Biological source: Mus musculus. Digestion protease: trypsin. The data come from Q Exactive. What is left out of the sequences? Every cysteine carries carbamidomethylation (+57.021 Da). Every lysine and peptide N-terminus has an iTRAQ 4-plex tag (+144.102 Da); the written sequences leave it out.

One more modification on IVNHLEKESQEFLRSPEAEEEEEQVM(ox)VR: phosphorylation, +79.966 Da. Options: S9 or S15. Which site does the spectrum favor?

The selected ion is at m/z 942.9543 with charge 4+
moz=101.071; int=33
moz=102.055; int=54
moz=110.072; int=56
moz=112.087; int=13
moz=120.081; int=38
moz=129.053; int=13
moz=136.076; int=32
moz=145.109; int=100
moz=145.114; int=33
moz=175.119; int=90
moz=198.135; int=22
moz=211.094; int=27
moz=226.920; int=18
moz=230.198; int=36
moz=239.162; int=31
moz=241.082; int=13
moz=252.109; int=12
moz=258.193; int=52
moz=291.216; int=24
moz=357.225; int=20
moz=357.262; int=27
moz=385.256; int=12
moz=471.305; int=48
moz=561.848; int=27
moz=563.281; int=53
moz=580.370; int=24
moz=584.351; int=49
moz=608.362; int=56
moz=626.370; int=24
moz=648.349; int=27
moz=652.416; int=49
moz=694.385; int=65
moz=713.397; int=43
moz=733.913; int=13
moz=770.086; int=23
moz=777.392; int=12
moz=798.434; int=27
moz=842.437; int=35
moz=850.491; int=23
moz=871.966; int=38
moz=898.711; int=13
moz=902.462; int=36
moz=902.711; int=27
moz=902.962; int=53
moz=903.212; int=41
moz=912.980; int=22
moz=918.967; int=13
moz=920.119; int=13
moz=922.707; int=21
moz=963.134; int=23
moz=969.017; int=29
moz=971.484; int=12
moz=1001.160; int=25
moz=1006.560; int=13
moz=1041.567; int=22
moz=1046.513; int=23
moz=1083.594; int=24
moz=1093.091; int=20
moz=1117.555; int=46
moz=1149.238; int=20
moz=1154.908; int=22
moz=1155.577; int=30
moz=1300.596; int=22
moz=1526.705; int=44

With the modification at S15, the peptide reads IVNHLEKESQEFLRS(ph)PEAEEEEEQVM(ox)VR. Ion(s) b10^2 at 733.913, b11^2 at 798.434 and b12^2 at 871.966: match for S15, no match for S9.

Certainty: 0.99
Fragment ions: {"145.109": "tag ion", "175.119": "y1", "608.362": "b4", "110.072": "imm(H)", "102.055": "imm(E)", "258.193": "b1", "584.351": "y5-CH4SO", "471.305": "b3", "1526.705": "y13-CH4SO", "713.397": "y6-CH4SO", "871.966": "b12^2", "120.081": "imm(F)", "230.198": "a1", "842.437": "y7-CH4SO", "101.071": "imm(Q)", "357.262": "b2", "561.848": "b7^2", "648.349": "y5", "798.434": "b11^2", "626.370": "b8^2", "580.370": "a4", "850.491": "b6", "1300.596": "y11-CH4SO", "357.225": "y3-CH4SO", "112.087": "imm(R-NH3)", "733.913": "b10^2", "1006.560": "b14^2", "971.484": "y8-CH4SO", "777.392": "y6"}